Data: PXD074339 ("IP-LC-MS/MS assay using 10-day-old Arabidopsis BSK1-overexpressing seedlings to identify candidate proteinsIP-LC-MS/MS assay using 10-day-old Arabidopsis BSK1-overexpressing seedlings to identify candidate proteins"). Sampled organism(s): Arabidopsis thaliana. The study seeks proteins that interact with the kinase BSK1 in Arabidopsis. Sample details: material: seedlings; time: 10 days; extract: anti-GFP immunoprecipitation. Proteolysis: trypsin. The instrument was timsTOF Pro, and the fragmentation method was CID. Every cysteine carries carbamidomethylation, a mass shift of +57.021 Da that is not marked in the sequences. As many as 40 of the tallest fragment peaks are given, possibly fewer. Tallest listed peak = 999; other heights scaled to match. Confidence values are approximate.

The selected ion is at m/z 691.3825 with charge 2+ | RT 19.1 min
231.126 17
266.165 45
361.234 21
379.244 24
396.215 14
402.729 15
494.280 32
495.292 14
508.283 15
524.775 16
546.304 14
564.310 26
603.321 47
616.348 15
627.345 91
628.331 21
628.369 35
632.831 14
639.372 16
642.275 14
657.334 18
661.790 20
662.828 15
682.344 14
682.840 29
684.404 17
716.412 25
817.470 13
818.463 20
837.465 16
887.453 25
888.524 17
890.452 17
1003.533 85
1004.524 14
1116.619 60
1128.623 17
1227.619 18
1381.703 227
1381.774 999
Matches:
* KHIDATLGSGNLR (near certain)
Chemical formula: C58H100N20O19 | Precursor error: +2.2 ppm | Intensity explained: 68% | Cleavages seen: 8 of 12 | Precursor neutral mass: 1380.750 Da | Order taken from the database: S9-R13
Peaks accounted for:
231.126 17 n/a
266.165 45 b2
361.234 21 b3-H2O
379.244 24 b3
396.215 14 n/a
402.729 15 n/a
494.280 32 b4
495.292 14 n/a
508.283 15 n/a
524.775 16 n/a
546.304 14 y5
564.310 26 n/a
603.321 47 y6
616.348 15 n/a
627.345 91 y12++
628.331 21 n/a
628.369 35 n/a
632.831 14 n/a
639.372 16 n/a
642.275 14 n/a
657.334 18 n/a
661.790 20 n/a
662.828 15 n/a
682.344 14 n/a
682.840 29 n/a
684.404 17 n/a
716.412 25 y7
817.470 13 y8
818.463 20 b8-H2O
837.465 16 n/a
887.453 25 n/a
888.524 17 n/a
890.452 17 n/a
1003.533 85 y10
1004.524 14 n/a
1116.619 60 y11
1128.623 17 n/a
1227.619 18 n/a
1381.703 227 n/a
1381.774 999 parent